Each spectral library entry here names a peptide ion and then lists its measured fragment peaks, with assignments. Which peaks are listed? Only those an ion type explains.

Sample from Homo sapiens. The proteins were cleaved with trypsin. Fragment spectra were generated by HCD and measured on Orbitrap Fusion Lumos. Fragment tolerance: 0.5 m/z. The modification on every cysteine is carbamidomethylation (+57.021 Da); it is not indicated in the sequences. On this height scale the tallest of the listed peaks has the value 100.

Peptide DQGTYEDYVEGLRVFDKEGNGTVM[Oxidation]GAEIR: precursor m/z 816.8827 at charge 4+
227.09 : 30 "b2-17"
244.12 : 100 "b2"
288.16 : 34 "y2"
301.13 : 35 "b3"
417.17 : 34 "y3"
689.19 : 69 "y19^3"
692.32 : 24 "y6"
791.49 : 41 "y7"
901.02 : 23 "y24^3"
949.48 : 24 "y9"
1073.02 : 44 "b18^2"
1120.42 : 22 "y11"
1147.51 : 39 "y21^2"
Chance of being right: 99%

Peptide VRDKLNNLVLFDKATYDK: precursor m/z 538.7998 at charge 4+
213.03 : 48 "y3^2"
228.11 : 47 "a2"
261.99 : 84 "y2"
425.14 : 60 "y3"
499.37 : 85 "b4"
550.81 : 59 "y9^2"
583.37 : 76 "b10^2"
597.31 : 100 "y5"
598.44 : 47 "y5 isotope"
600.40 : 80 "y10^2"
725.33 : 78 "y6"
771.20 : 53 "y13^2"
840.36 : 78 "y7 or b7"
Chance of being right: 99%